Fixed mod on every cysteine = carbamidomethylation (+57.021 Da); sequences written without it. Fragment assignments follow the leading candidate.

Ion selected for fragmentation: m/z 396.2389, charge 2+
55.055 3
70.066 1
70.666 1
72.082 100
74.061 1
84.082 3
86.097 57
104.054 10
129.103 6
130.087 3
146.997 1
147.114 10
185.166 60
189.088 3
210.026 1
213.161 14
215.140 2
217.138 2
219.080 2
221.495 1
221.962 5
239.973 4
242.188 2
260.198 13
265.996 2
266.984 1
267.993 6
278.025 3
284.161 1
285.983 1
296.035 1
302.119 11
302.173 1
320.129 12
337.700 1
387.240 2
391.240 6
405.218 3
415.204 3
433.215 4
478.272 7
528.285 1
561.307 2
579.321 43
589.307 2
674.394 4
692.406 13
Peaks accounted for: 147.114: y1, 260.198: y2, 391.240: y3, 478.272: y4, 579.321: y5, 692.406: y6, 213.161: b2, 129.103: y1-18, 130.087: y1-17, 242.188: y2-18, 561.307: y5-18, 674.394: y6-18, 337.700: y6-18^2+, 185.166: a2, 189.088: internal TS, 215.140: internal LT, 219.080: internal SM, 284.161: internal LTS-18, 302.119: internal TSM-18, 302.173: internal LTS, 320.129: internal TSM, 433.215: internal LTSM, 72.082: Imm-V, 74.061: Imm-T, 84.082: Imm-K-17, 86.097: Imm-L/I, 104.054: Imm-M
Ranking:
- VLTSMLK (prob. 0.99)
PTMs: none
Elemental formula: C35H66N8O10S
Theoretical neutral mass: 790.4623 Da
Bond coverage: 6 of 6

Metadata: Proteolytic enzyme: trypsin. The instrument was Q Exactive.